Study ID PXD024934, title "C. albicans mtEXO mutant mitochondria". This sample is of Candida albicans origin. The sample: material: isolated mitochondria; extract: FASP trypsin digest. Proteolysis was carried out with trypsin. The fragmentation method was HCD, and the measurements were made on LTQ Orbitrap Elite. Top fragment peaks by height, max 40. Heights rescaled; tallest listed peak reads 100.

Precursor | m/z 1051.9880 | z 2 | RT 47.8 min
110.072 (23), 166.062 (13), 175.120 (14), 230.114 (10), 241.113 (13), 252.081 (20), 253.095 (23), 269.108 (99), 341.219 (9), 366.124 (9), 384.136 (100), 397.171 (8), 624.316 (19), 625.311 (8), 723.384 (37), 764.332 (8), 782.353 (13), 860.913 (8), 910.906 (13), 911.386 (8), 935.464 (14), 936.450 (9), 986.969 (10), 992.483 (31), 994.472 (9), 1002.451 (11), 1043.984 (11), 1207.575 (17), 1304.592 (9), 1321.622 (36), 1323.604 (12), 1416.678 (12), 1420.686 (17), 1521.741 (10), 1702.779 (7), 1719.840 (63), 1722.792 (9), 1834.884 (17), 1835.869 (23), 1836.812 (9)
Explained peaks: 175.120 -> y1+ +R | 624.316 -> y5+ | 723.384 -> y6+ +V | 935.464 -> y8+ +PD | 992.483 -> y9+ +G | 1207.575 -> y11+ +SQ | 1321.622 -> y12+ +N | 1420.686 -> y13+ +V | 1521.741 -> y14+ +T | 1719.840 -> y16+ +PT | 1834.884 -> y17+ +D | 269.108 -> b2+ +MH | 384.136 -> b3+ +D | 782.353 -> b7+ | 1304.592 -> y12-NH3+ | 366.124 -> b3-H2O+ | 241.113 -> a2+ | 230.114 -> internal TQ | 253.095 -> internal HD | 110.072 -> immonium H
Top candidate: MHDPTTVNSQGPDVGTQYR
Certainty: 99%
Mods: none
Formula: C87H135N27O32S
Theoretical neutral mass: 2101.9487 Da
Matched intensity: 73%
Cleavages seen: 11 of 18
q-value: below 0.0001
From protein: peptide-methionine (S)-S-oxide reductase (MXR1, Q5AD39)
Residues: 95-113
Organism: Candida albicans
Measured neutral mass: 2101.961 Da
Residues the ladder does not order: M1-H2, P4-T5, S9-Q10, P12-D13, G15-Y18